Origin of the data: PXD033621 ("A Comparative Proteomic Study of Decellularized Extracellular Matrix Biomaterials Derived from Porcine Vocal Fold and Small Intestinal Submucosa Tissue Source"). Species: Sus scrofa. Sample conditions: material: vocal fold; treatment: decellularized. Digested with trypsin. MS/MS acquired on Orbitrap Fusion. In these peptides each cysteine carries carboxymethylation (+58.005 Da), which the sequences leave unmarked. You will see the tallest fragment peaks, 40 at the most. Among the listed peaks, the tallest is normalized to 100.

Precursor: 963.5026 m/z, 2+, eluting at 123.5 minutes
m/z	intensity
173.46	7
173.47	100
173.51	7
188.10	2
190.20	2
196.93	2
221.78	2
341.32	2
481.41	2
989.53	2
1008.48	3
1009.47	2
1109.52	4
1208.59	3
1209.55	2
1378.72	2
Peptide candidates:
1) TSVLFGLVTGTENPFTSR (uncertain)
Ion assignments: 1109.52 y10, 1208.59 y11, 1008.48 y9, 1378.72 y13